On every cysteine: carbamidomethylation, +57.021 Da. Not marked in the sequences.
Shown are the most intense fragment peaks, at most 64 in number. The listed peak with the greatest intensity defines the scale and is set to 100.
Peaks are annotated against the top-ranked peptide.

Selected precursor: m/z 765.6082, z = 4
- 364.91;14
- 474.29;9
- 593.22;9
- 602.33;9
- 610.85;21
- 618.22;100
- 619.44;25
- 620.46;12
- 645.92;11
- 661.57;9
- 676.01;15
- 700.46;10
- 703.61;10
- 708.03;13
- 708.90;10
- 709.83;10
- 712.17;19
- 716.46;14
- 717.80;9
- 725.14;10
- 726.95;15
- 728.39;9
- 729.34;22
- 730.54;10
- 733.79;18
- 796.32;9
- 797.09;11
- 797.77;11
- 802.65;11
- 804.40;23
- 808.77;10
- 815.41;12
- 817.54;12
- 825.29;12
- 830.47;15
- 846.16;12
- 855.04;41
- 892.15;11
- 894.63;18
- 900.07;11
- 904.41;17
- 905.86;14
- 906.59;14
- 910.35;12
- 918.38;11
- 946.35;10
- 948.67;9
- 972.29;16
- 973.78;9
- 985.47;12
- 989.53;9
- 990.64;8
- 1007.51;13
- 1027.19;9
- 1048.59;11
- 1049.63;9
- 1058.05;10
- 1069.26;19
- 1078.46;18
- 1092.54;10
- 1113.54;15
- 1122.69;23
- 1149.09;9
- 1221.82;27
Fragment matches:
618.22	y5
817.54	y7
904.41	y8
804.40	y14++
855.04	y15++
1027.19	y19++
906.59	b9
1007.51	b10
726.95	b15++
985.47	b20++
1078.46	b21++
1221.82	b24++
728.39	y6-H2O
729.34	y6-NH3
989.53	b10-H2O
730.54	y6-NH3 isotope
Best candidate: LGYVTADGETSGSITCGKDGWSAQPTCIK, probable
Formula: C129H203N35O47S2; Calculated monoisotopic mass: 3058.4012 Da; Share of listed intensity explained: 37%; Bonds covered: 8 of 28; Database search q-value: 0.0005; Measured neutral mass: 3058.404 Da; Residues whose order the peaks leave open: L1-E9, S11-I14, C16-G20, A23-Q24, P25-K29

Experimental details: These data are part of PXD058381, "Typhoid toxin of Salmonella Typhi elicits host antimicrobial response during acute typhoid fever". The analysed material came from Homo sapiens. Sample conditions: material: blood plasma, immunodepleted of 14 abundant proteins. The peptides result from digestion with trypsin. Acquisition details: instrument LTQ Orbitrap Elite, fragmentation CID. Low-resolution MS/MS; allow 0.5 m/z on fragment masses.